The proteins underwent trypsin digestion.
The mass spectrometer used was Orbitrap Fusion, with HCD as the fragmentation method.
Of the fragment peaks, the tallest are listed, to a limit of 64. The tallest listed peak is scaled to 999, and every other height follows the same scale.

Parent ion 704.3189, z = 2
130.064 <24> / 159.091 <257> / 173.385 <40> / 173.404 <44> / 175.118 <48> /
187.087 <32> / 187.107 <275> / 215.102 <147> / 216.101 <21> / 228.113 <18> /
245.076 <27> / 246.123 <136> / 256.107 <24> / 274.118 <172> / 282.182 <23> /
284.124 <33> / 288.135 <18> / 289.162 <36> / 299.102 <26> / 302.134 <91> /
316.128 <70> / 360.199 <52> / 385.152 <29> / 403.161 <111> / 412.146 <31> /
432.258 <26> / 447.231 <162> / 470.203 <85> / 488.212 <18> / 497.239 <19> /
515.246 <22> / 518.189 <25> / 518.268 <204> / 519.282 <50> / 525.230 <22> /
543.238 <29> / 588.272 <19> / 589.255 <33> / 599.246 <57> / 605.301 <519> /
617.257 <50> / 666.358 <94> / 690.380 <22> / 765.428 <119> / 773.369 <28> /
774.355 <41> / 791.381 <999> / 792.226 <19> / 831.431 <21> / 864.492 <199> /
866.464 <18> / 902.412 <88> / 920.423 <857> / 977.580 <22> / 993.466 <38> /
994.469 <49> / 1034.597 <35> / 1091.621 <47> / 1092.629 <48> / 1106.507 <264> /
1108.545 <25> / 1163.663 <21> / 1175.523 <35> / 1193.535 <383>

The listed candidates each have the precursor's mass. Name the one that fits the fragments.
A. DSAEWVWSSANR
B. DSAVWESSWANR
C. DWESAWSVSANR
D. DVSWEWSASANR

D, namely DVSWEWSASANR.

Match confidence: 99%
What each peak is: 159.091 W immonium, 175.118 y1, 187.107 a2, 215.102 b2, 246.123 SW-28 internal, 256.107 SW-18 internal, 274.118 SW internal, 284.124 b3-18, 288.135 WE-28 internal, 289.162 y2, 302.134 b3, 316.128 WE internal, 360.199 y3, 385.152 SWE-18 internal, 403.161 SWE internal, 447.231 y4, 470.203 b4-18, 488.212 b4, 518.268 y5, 588.272 y6-17, 599.246 b5-18, 605.301 y6, 617.257 b5, 773.369 y7-18, 774.355 y7-17, 791.381 y7, 902.412 y8-18, 920.423 y8, 1106.507 y9, 1175.523 y10-18, 1193.535 y10